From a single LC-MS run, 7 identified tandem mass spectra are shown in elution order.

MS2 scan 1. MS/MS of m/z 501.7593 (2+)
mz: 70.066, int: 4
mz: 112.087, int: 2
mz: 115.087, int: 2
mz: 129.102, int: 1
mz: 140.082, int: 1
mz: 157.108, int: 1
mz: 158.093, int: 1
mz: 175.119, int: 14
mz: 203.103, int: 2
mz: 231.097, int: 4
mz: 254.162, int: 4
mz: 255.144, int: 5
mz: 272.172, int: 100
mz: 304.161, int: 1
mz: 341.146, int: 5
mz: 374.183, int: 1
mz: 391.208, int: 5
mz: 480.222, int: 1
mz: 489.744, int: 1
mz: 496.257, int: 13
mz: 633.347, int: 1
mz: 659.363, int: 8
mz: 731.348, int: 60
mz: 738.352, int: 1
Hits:
* YARPGADPR | 90%
Formula: C43H67N15O13
Calculated mass: 1001.5043 Da
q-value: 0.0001
Precursor neutral mass: 1001.504 Da
Labelled peaks: 70.066 -> imm P, 112.087 -> imm R-NH3, 157.108 -> y1-H2O, 158.093 -> y1-NH3, 175.119 -> y1, 254.162 -> y2-H2O, 255.144 -> y2-NH3, 272.172 -> y2, 341.146 -> int(PGAD), 374.183 -> b3-NH3, 391.208 -> b3, 731.348 -> b7

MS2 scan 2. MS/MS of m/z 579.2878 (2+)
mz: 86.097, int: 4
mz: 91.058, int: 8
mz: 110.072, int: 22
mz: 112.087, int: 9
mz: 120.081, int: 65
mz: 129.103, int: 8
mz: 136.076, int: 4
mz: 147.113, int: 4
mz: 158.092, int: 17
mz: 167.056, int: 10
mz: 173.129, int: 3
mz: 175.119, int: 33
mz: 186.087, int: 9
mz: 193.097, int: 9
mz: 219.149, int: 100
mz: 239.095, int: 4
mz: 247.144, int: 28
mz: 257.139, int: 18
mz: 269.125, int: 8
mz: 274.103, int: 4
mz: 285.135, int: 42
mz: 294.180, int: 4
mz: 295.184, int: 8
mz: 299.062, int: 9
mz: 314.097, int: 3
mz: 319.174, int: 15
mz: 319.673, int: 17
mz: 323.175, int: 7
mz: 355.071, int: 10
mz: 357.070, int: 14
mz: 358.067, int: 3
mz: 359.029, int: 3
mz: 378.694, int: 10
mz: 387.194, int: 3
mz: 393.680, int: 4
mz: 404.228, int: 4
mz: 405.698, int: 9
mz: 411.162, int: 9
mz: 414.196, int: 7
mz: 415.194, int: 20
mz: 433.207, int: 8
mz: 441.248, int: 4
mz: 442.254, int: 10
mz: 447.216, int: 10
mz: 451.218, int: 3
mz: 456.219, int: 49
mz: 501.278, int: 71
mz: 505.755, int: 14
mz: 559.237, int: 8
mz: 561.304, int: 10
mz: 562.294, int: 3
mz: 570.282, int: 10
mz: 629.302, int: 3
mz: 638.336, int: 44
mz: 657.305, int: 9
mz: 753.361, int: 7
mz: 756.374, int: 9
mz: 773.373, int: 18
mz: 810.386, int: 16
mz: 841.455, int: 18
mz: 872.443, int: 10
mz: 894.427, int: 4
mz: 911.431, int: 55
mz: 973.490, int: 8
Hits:
* FVTGDHPTGAR | 99%
Formula: C50H76N16O16
Calculated mass: 1156.5625 Da
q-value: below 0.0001
Precursor neutral mass: 1156.561 Da
Labelled peaks: 110.072 -> imm H, 112.087 -> imm R-NH3, 120.081 -> imm F, 158.092 -> y1-NH3, 175.119 -> y1, 219.149 -> a2, 247.144 -> b2, 274.103 -> int(TGD), 319.673 -> y6(2+), 387.194 -> y4-NH3, 404.228 -> y4, 405.698 -> y8(2+), 411.162 -> int(TGDH), 447.216 -> y9-H2O(2+), 456.219 -> y9(2+), 501.278 -> y5, 505.755 -> y10(2+), 570.282 -> precursor-H2O(2+), 629.302 -> a6, 638.336 -> y6, 657.305 -> b6, 753.361 -> y7, 810.386 -> y8, 894.427 -> b9-H2O, 911.431 -> y9
Further peaks fit a co-eluting peptide: NATVTIC[+57.0215]HSR, 2+, precursor 579.79. Ions: 186.087 -> b2, 559.237 -> y4, 773.373 -> y6, 872.443 -> y7, 973.490 -> y8

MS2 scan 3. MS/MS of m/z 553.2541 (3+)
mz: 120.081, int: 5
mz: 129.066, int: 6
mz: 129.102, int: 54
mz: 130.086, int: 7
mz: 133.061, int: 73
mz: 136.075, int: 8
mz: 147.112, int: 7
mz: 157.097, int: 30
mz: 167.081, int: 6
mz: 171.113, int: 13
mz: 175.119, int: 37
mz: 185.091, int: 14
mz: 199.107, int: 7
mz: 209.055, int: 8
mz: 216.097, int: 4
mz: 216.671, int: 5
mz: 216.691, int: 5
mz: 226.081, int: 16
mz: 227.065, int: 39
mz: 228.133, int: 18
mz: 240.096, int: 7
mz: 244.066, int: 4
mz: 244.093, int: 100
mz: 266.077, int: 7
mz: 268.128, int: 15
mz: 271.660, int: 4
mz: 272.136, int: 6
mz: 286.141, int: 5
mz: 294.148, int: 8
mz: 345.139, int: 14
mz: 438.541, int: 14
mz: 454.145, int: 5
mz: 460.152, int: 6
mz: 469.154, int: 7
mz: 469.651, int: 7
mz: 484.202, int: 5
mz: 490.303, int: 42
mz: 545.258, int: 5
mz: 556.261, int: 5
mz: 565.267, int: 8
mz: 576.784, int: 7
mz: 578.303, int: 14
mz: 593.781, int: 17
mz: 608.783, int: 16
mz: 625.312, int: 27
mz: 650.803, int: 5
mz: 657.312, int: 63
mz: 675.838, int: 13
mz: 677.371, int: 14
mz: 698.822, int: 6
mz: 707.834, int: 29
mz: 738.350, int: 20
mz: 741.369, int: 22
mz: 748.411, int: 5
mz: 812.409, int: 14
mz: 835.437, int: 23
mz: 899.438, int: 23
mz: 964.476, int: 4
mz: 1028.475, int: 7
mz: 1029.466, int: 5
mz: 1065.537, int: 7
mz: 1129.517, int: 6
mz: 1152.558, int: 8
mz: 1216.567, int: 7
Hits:
* DQTPSTESAYQM[+15.9949]KR | 99%
Formula: C67H108N20O27S
Calculated mass: 1656.7413 Da
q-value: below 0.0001
Precursor neutral mass: 1656.740 Da
Labelled peaks: 136.075 -> imm Y, 157.097 -> int(PS-CO), 167.081 -> int(PS-H2O), 171.113 -> int(TP-CO), 175.119 -> y1, 185.091 -> int(PS), 199.107 -> int(TP), 216.097 -> a2, 226.081 -> b2-H2O, 227.065 -> b2-NH3, 244.093 -> b2, 268.128 -> int(TPS-H2O), 286.141 -> int(TPS), 345.139 -> b3, 438.541 -> y11(3+), 556.261 -> y9-H2O(2+), 565.267 -> y9(2+), 576.784 -> y10-CH4SO(2+), 578.303 -> y4, 608.783 -> y10(2+), 625.312 -> y11-CH4SO(2+), 657.312 -> y11(2+), 675.838 -> y12-CH4SO(2+), 677.371 -> y5-CH4SO, 698.822 -> y12-H2O(2+), 707.834 -> y12(2+), 741.369 -> y5, 748.411 -> y6-CH4SO, 812.409 -> y6, 835.437 -> y7-CH4SO, 899.438 -> y7, 964.476 -> y8-CH4SO, 1028.475 -> y8, 1129.517 -> y9, 1152.558 -> y10-CH4SO, 1216.567 -> y10

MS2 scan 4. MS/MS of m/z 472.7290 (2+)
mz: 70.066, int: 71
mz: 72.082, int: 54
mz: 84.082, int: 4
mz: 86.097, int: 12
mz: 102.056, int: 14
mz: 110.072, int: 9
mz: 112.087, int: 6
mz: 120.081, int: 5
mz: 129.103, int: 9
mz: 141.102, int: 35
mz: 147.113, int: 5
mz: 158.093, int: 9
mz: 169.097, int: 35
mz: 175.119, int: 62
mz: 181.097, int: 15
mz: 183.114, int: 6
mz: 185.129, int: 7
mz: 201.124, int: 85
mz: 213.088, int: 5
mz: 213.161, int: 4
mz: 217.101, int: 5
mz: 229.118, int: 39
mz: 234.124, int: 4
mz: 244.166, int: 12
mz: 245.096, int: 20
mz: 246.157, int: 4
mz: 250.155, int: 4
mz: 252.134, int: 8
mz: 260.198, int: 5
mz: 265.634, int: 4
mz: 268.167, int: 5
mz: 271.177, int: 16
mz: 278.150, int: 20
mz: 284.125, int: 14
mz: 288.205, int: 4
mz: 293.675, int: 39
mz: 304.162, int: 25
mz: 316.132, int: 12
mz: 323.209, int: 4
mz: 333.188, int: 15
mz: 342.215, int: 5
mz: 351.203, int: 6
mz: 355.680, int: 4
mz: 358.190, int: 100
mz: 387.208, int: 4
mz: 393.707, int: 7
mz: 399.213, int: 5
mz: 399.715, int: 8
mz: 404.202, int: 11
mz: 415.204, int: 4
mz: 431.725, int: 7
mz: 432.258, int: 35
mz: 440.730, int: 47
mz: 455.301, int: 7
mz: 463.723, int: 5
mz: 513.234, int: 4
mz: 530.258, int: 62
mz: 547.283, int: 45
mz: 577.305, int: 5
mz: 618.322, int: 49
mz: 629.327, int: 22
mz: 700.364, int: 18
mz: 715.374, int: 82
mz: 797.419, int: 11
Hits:
* M[+15.9949]PAVPEER | 99%
Formula: C39H65N11O14S
Calculated mass: 943.4433 Da
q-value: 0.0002
Precursor neutral mass: 943.443 Da
Labelled peaks: 70.066 -> imm P, 72.082 -> imm V, 102.056 -> imm E, 112.087 -> imm R-NH3, 158.093 -> y1-NH3, 175.119 -> y1, 181.097 -> b2-CH4SO, 217.101 -> a2, 245.096 -> b2, 252.134 -> b3-CH4SO, 265.634 -> y4(2+), 268.167 -> int(PAV), 304.162 -> y2, 316.132 -> b3, 351.203 -> b4-CH4SO, 387.208 -> a4, 399.213 -> y7(2+), 415.204 -> b4, 440.730 -> precursor-CH4SO(2+), 463.723 -> precursor-H2O(2+), 513.234 -> y4-NH3, 530.258 -> y4, 629.327 -> y5, 700.364 -> y6, 797.419 -> y7
Further peaks fit a co-eluting peptide: VEPADVSAR, 2+, precursor 472.25. Ions: 229.118 -> b2, 246.157 -> y2, 333.188 -> y3, 432.258 -> y4, 547.283 -> y5, 618.322 -> y6, 715.374 -> y7

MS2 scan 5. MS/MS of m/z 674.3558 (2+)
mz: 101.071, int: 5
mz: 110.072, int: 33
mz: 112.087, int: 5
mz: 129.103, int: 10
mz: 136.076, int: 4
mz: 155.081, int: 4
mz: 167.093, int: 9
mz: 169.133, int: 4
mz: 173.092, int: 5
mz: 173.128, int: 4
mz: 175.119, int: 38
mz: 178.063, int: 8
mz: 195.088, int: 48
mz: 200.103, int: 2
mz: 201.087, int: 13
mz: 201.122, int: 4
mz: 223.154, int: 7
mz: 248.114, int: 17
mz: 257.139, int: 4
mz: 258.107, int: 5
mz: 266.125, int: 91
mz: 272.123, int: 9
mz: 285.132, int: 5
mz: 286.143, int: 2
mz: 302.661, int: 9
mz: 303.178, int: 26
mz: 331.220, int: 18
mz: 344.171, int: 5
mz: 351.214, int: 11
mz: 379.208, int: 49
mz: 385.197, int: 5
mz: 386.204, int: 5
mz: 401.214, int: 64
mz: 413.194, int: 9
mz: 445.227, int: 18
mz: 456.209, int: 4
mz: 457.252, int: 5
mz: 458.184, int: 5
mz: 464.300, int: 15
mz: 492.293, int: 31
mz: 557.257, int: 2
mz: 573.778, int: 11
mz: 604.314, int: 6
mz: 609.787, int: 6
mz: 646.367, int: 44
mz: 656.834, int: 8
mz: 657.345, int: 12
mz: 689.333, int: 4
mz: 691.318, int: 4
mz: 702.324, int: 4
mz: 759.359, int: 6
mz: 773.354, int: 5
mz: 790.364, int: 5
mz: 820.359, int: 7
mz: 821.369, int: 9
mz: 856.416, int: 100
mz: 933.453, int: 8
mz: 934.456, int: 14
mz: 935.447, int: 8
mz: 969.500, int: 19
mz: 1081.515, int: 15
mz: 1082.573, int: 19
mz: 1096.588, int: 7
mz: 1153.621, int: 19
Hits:
* GHALLPGVSDPER | 99%
Formula: C58H94N18O19
Calculated mass: 1346.6943 Da
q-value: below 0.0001
Precursor neutral mass: 1346.697 Da
Labelled peaks: 110.072 -> imm H, 112.087 -> imm R-NH3, 155.081 -> int(PG), 167.093 -> a2, 175.119 -> y1, 195.088 -> b2, 248.114 -> b3-H2O, 266.125 -> b3, 351.214 -> a4, 379.208 -> b4, 401.214 -> y3, 456.209 -> int(PGVSD), 464.300 -> a5, 492.293 -> b5, 646.367 -> b7, 759.359 -> y7, 856.416 -> y8, 969.500 -> y9, 1153.621 -> y11

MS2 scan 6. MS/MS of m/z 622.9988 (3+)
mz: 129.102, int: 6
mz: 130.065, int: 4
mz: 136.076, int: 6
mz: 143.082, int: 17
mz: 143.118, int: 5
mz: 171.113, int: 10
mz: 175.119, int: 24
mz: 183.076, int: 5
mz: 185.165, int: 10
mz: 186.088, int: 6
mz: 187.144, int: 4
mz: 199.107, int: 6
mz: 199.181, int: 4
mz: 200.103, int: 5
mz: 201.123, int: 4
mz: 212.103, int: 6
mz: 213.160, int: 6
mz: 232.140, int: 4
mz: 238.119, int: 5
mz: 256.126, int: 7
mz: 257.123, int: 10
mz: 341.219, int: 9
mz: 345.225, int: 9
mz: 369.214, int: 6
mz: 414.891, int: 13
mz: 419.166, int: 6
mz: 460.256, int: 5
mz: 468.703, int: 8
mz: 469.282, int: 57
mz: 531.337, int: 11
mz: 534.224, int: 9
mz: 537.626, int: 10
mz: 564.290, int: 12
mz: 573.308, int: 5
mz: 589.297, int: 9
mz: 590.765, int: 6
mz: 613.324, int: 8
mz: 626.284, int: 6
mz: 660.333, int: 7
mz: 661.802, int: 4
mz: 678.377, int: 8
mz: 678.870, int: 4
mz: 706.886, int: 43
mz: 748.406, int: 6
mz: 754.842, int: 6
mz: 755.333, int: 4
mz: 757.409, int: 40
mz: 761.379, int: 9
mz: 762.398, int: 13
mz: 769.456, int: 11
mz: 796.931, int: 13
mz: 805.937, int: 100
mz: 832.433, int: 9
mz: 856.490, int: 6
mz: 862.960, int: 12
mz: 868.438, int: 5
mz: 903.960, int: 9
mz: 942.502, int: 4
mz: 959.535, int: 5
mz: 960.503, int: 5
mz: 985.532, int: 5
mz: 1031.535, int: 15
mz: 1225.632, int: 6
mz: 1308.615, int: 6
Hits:
* AANPTGLPWAELDRVTR | 99%
Formula: C82H131N25O25
Calculated mass: 1865.9748 Da
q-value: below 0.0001
Precursor neutral mass: 1865.975 Da
Labelled peaks: 143.082 -> b2, 143.118 -> int(GL-CO), 171.113 -> int(GL), 175.119 -> y1, 186.088 -> int(AN), 199.107 -> int(PT), 201.123 -> int(VT), 212.103 -> int(NP), 257.123 -> b3, 369.214 -> int(PTGL), 531.337 -> y4, 537.626 -> y14(3+), 573.308 -> y9(2+), 613.324 -> y10-NH3(2+), 678.377 -> y11(2+), 706.886 -> y12(2+), 748.406 -> y13-H2O(2+), 757.409 -> y13(2+), 796.931 -> y14-H2O(2+), 805.937 -> y14(2+), 862.960 -> y15(2+), 942.502 -> y8-NH3, 959.535 -> y8, 1225.632 -> y10-NH3

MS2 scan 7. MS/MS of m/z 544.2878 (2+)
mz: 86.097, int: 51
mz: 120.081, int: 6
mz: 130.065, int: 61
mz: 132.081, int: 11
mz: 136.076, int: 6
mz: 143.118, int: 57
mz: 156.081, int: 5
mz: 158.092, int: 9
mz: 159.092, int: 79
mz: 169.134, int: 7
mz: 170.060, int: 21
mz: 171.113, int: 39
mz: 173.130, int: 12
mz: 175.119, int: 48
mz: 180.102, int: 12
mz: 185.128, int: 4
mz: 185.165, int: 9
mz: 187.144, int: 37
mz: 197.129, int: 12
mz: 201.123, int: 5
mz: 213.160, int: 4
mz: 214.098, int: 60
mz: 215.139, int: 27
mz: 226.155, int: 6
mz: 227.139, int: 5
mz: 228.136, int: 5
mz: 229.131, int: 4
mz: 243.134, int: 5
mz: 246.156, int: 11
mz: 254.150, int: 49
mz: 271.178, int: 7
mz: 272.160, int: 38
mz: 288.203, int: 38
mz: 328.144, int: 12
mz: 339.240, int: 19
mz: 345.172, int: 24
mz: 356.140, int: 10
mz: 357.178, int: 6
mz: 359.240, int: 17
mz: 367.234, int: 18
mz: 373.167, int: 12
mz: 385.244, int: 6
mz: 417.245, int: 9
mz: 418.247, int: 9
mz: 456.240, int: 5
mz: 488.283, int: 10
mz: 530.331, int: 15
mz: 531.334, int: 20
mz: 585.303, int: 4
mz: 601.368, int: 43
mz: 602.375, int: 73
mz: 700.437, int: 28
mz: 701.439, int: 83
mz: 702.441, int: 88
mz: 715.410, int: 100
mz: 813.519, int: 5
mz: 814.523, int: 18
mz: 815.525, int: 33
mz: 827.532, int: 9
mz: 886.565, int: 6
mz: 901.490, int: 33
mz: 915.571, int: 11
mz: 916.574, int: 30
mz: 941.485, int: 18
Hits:
* WWLNELAR | 99%
Formula: C52H74N14O12
Calculated mass: 1086.5611 Da
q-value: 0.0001
Precursor neutral mass: 1086.561 Da
Labelled peaks: 86.097 -> imm L/I, 158.092 -> y1-NH3, 159.092 -> imm W, 175.119 -> y1, 229.131 -> y2-NH3, 246.156 -> y2, 345.172 -> a2, 357.178 -> int(LNE), 359.240 -> y3, 373.167 -> b2, 488.283 -> y4, 585.303 -> y5-NH3, 715.410 -> y6, 901.490 -> y7
Further peaks fit a co-eluting peptide: GLTLVALELR, 2+, precursor 542.84. Ions: 171.113 -> b2, 272.160 -> b3, 288.203 -> y2, 385.244 -> b4, 417.245 -> y3, 530.331 -> y4, 601.368 -> y5, 700.437 -> y6, 813.519 -> y7

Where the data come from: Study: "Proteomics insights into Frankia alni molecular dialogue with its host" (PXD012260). The origin of the sample is Frankia alni ACN14a. Recorded for this sample: strain: ACN14a. Enzyme: trypsin. MS/MS acquired on Q Exactive.